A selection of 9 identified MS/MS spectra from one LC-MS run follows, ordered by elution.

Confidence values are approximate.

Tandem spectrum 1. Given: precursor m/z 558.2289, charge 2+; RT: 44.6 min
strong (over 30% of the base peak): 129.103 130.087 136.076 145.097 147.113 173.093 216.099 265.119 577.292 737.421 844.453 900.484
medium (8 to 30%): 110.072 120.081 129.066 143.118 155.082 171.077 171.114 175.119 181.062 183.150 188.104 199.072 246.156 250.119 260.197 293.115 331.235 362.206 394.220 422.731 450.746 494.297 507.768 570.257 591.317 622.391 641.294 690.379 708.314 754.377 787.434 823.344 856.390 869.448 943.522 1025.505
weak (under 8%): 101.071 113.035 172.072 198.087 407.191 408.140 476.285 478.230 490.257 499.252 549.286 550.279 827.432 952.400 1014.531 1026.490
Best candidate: YEDMANNMK (confidence 99%)
Theoretical neutral mass: 1114.4423 Da; Bonds covered: 4 of 8; Residues whose order the peaks leave open: M4-M8
Marked peaks: 147.113 = y1, 708.314 = y6, 823.344 = y7, 952.400 = y8, 293.115 = b2, 408.140 = b3, 129.103 = y1-H2O, 130.087 = y1-NH3, 265.119 = a2, 136.076 = immonium Y

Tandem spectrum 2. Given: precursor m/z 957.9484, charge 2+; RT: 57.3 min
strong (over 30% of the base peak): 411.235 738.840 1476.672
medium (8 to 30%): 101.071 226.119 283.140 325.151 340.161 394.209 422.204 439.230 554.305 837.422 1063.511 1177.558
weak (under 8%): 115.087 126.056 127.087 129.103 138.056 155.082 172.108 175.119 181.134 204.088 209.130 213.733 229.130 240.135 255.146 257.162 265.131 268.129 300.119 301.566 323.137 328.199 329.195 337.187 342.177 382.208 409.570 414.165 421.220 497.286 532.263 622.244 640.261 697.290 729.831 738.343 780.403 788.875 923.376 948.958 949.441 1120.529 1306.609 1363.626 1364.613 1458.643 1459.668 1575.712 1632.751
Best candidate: GPQGVPGESGPEGPDGPAGPR (confidence 90%)
Theoretical neutral mass: 1913.8868 Da; Bonds covered: 8 of 20; Residues whose order the peaks leave open: G1-P2, P6-D15, P17-A18, G19-P20
Marked peaks: 175.119 = y1, 329.195 = y3, 497.286 = y5, 554.305 = y6, 1476.672 = y16, 738.840 = y16++, 1632.751 = y18, 155.082 = b2, 283.140 = b3, 340.161 = b4, 439.230 = b5, 729.831 = y16-H2O++, 265.131 = b3-H2O, 323.137 = b4-NH3, 421.220 = b5-H2O, 422.204 = b5-NH3, 127.087 = a2, 255.146 = a3, 411.235 = a5, 949.441 = p-NH3++, 226.119 = int(PQ), 382.208 = int(PQGV), 101.071 = immonium Q

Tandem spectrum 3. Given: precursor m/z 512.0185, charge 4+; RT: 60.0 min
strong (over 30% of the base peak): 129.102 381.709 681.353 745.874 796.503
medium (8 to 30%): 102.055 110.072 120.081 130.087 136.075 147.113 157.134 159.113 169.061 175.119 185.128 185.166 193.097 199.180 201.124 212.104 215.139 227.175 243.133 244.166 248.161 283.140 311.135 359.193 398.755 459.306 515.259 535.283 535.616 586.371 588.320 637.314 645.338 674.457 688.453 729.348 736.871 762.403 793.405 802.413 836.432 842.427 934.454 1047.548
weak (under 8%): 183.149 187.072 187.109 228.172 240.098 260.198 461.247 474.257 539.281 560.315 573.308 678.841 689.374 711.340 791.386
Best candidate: EGAALLEGEKLGDTRQETK (confidence 99%)
Theoretical neutral mass: 2044.0437 Da; Bonds covered: 10 of 18; Residues whose order the peaks leave open: E1-G2, A3-L5, G8-E9, G12-D13, T14-E17
Marked peaks: 147.113 = y1, 248.161 = y2, 762.403 = y6, 381.709 = y6++, 934.454 = y8, 1047.548 = y9, 588.320 = y10++, 681.353 = y12++, 745.874 = y13++, 802.413 = y14++, 535.283 = y14+++, 187.072 = b2, 129.102 = y1-H2O, 130.087 = y1-NH3, 359.193 = y3-H2O, 736.871 = y13-H2O++, 793.405 = y14-H2O++, 169.061 = b2-H2O, 240.098 = b3-H2O, 311.135 = b4-H2O, 102.055 = a1, 515.259 = int(TRQE), 535.616 = y14+++ 13C

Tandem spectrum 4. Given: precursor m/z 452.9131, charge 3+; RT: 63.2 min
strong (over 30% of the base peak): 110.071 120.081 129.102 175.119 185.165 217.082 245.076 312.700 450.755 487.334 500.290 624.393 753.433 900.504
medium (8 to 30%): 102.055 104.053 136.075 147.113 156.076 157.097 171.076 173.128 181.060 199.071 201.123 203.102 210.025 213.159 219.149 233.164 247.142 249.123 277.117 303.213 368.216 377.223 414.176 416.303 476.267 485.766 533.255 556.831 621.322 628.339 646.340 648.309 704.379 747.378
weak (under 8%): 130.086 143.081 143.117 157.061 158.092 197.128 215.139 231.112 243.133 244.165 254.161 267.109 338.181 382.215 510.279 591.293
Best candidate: DEIVFEHAIKR (confidence 99%)
Theoretical neutral mass: 1355.7197 Da; Bonds covered: 8 of 10; Residues whose order the peaks leave open: D1-E2, A8-I9
Marked peaks: 175.119 = y1, 303.213 = y2, 487.334 = y4, 624.393 = y5, 312.700 = y5++, 753.433 = y6, 377.223 = y6++, 900.504 = y7, 450.755 = y7++, 500.290 = y8++, 556.831 = y9++, 245.076 = b2, 158.092 = y1-NH3, 368.216 = y6-H2O++, 217.082 = a2, 185.165 = int(IV-CO), 213.159 = int(IV), 215.139 = int(EI-CO), 219.149 = int(VF-CO), 243.133 = int(EI), 247.142 = int(VF), 249.123 = int(FE-CO), 267.109 = int(EH), 277.117 = int(FE), 414.176 = int(FEH), 102.055 = immonium E, 110.071 = immonium H, 120.081 = immonium F

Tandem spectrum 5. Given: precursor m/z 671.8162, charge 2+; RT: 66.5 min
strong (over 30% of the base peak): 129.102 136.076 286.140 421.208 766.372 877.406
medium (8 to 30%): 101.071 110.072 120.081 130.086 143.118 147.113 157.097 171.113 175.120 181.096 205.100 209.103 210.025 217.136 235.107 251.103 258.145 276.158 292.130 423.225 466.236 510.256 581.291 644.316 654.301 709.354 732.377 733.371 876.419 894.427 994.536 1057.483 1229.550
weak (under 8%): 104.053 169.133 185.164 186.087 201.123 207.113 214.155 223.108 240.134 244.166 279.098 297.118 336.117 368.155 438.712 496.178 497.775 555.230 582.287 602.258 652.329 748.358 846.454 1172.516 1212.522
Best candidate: LGDYQGGAASFEK (confidence 99%)
Theoretical neutral mass: 1341.6201 Da; Bonds covered: 12 of 12; Residues whose order the peaks leave open: none
Marked peaks: 147.113 = y1, 276.158 = y2, 423.225 = y3, 510.256 = y4, 581.291 = y5, 652.329 = y6, 709.354 = y7, 766.372 = y8, 894.427 = y9, 1057.483 = y10, 1172.516 = y11, 1229.550 = y12, 171.113 = b2, 286.140 = b3, 129.102 = y1-H2O, 130.086 = y1-NH3, 748.358 = y8-H2O, 876.419 = y9-H2O, 877.406 = y9-NH3, 438.712 = y9-H2O++, 1212.522 = y12-NH3, 143.118 = a2, 258.145 = a3, 186.087 = int(QG), 207.113 = int(SF-CO), 235.107 = int(SF), 251.103 = int(DY-CO), 279.098 = int(DY), 292.130 = int(YQ), 336.117 = int(GDY), 101.071 = immonium Q, 120.081 = immonium F, 136.076 = immonium Y

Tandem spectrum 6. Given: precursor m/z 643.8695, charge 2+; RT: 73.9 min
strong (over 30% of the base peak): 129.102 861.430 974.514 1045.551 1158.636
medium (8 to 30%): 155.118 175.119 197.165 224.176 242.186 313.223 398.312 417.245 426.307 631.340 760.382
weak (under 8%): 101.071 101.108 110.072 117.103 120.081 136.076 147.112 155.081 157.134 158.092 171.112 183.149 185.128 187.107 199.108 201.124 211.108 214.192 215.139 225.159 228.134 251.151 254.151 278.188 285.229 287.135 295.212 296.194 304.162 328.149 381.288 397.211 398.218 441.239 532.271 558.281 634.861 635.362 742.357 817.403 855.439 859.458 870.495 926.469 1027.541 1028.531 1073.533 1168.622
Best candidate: KLAITEVDLER (confidence 99%)
Theoretical neutral mass: 1285.7242 Da; Bonds covered: 10 of 10; Residues whose order the peaks leave open: none
Marked peaks: 175.119 = y1, 304.162 = y2, 417.245 = y3, 532.271 = y4, 631.340 = y5, 760.382 = y6, 861.430 = y7, 974.514 = y8, 1045.551 = y9, 1158.636 = y10, 242.186 = b2, 313.223 = b3, 426.307 = b4, 870.495 = b8, 158.092 = y1-NH3, 287.135 = y2-NH3, 1027.541 = y9-H2O, 1028.531 = y9-NH3, 224.176 = b2-H2O, 225.159 = b2-NH3, 295.212 = b3-H2O, 296.194 = b3-NH3, 101.108 = a1, 214.192 = a2, 285.229 = a3, 398.312 = a4, 634.861 = p-H2O++, 157.134 = int(LA-CO), 185.128 = int(LA), 215.139 = int(IT)

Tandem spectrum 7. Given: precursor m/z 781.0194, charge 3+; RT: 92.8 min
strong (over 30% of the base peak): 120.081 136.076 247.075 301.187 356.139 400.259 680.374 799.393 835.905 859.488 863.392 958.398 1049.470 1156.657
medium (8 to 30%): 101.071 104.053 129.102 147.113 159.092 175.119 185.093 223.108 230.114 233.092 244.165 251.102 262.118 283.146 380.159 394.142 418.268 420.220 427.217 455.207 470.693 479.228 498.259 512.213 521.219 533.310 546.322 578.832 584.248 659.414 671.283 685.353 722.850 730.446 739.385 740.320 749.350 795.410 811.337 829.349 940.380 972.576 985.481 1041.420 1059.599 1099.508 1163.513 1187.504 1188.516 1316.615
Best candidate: MDFYNPEKKDDYDFISGTR (confidence 99%)
Theoretical neutral mass: 2340.0369 Da; Bonds covered: 10 of 18; Residues whose order the peaks leave open: M1-D2, Y4-N5, P6-E7, D10-D13, S16-T18
Marked peaks: 175.119 = y1, 420.220 = y4, 533.310 = y5, 680.374 = y6, 1188.516 = y10, 1316.615 = y11, 722.850 = y12++, 835.905 = y14++, 247.075 = b2, 394.142 = b3, 104.053 = immonium M, 120.081 = immonium F, 136.076 = immonium Y

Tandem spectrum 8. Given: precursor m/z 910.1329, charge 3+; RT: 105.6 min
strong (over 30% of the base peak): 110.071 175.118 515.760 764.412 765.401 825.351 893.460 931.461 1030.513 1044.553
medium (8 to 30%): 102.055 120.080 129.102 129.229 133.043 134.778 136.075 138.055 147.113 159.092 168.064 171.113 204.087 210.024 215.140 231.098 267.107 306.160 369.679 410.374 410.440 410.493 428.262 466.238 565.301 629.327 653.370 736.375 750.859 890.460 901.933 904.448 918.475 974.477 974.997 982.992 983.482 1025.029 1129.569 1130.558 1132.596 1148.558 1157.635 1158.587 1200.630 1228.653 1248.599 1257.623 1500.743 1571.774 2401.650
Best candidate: RGITPQYDLIANEGAVHEPTFIMR (confidence 99%)
Theoretical neutral mass: 2727.3803 Da; Bonds covered: 14 of 23; Residues whose order the peaks leave open: R1-T4, P5-Q6, Y7-D8, N12-E13, P19-I22
Marked peaks: 175.118 = y1, 306.160 = y2, 764.412 = y6, 893.460 = y7, 1030.513 = y8, 515.760 = y8++, 1129.569 = y9, 565.301 = y9++, 1200.630 = y10, 1257.623 = y11, 629.327 = y11++, 1500.743 = y13, 750.859 = y13++, 1571.774 = y14, 428.262 = b4, 653.370 = b6, 931.461 = b8, 466.238 = b8++, 1044.553 = b9, 1157.635 = b10, 1228.653 = b11, 736.375 = b13++, 918.475 = b17++, 982.992 = b18++, 890.460 = y16-H2O++, 974.477 = b18-NH3++, 904.448 = p-NH3+++, 171.113 = int(GI), 215.140 = int(IT), 267.107 = int(HE), 102.055 = immonium E, 110.071 = immonium H, 120.080 = immonium F, 136.075 = immonium Y

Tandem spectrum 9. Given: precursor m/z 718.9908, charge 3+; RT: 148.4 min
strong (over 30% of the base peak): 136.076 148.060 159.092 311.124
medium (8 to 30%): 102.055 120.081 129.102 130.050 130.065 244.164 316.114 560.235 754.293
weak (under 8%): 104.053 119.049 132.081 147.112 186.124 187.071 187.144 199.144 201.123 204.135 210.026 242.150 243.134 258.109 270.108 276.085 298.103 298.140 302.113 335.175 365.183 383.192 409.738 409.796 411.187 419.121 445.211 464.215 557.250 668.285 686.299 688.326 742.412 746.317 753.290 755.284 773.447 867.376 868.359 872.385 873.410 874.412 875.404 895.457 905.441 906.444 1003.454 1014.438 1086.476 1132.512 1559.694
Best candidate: EGEIQEWKPAEFDWVYE (confidence 99%)
Theoretical neutral mass: 2153.9582 Da; Bonds covered: 7 of 16; Residues whose order the peaks leave open: E1-G2, I4-E6, K8-D13, W14-V15
Marked peaks: 148.060 = y1, 311.124 = y2, 187.071 = b2, 316.114 = b3, 686.299 = b6, 872.385 = b7, 1559.694 = b13, 130.050 = y1-H2O, 298.103 = b3-H2O, 411.187 = b4-H2O, 668.285 = b6-H2O, 102.055 = a1, 242.150 = int(IQ), 243.134 = int(EI), 258.109 = int(QE), 298.140 = int(PAE), 302.113 = int(DW), 445.211 = int(PAEF), 560.235 = int(PAEFD), 746.317 = int(PAEFDW), 120.081 = immonium F, 136.076 = immonium Y, 159.092 = immonium W
Further peaks fit a co-eluting peptide: YGAGLSNLEYAFIC(+57.02)EEMGK, charge 3, m/z 718.00; its peaks: 147.112 = y1, 204.135 = y2, 335.175 = y3, 464.215 = y4, 753.290 = y6, 905.441 = b9

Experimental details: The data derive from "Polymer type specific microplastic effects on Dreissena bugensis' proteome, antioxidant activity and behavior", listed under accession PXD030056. Organism: Dreissena rostriformis bugensis. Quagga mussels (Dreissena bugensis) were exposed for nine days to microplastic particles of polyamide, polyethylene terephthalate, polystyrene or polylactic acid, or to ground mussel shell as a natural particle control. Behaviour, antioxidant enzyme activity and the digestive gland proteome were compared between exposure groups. Sample details: material: digestive gland. The peptides come from proteins digested with trypsin. The data come from Q Exactive HF-X.